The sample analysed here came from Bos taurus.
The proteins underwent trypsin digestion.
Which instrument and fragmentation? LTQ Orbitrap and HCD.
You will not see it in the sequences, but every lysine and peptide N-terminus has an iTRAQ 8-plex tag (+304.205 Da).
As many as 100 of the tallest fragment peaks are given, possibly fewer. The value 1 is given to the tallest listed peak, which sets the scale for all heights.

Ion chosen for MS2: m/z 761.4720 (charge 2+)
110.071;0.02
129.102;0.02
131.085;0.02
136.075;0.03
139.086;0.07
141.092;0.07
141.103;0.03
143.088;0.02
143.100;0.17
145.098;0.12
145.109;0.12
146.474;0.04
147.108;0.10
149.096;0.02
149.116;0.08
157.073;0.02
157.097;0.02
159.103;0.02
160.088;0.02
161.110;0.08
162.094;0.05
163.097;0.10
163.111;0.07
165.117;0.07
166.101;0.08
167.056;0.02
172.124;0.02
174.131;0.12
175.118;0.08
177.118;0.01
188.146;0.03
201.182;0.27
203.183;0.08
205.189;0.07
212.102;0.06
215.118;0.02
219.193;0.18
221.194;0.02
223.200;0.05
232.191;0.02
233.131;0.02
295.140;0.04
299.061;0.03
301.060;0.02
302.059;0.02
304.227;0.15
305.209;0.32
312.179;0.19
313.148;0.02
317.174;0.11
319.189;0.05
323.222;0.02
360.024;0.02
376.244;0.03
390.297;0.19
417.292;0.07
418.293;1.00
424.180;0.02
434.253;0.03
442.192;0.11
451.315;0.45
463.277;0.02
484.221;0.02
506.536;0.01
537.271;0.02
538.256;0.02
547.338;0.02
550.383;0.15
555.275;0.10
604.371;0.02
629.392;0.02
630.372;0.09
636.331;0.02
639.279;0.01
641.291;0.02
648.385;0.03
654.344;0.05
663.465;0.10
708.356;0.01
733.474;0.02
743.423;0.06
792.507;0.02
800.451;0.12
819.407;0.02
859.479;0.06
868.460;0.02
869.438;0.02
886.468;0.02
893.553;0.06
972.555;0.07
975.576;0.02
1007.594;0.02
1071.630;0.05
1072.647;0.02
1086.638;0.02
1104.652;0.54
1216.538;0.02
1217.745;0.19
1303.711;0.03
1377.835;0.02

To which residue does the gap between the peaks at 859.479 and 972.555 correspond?
The difference is 113.076, which corresponds to leucine or isoleucine (L/I), residue mass 113.084.

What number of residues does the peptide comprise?
Its length is 8 residues.

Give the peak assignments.
451.315 is y1, 550.383 is y2, 663.465 is y3, 792.507 is y4, 893.553 is y5, 1007.594 is y6, 1104.652 is y7, 418.293 is b1, 629.392 is b3, 859.479 is b5, 972.555 is b6, 1071.630 is b7, 1086.638 is y7-H2O, 390.297 is a1, 295.140 is int(PNT-H2O), 313.148 is int(PNT), 442.192 is int(PNTE), 555.275 is int(PNTEL), 654.344 is int(PNTELV), 305.209 is cleaved tag

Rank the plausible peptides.
  LPNTELVK	high

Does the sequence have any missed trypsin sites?
The peptide contains none.

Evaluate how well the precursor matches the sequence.
The m/z should be 761.4767 in theory, so the error is -6.1 ppm.

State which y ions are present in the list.
y1, y2, y3, y4, y5, y6 and y7.

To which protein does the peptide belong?
Ovarian and testicular apolipoprotein N (ApoN, Q68RU0), residues 180 to 187.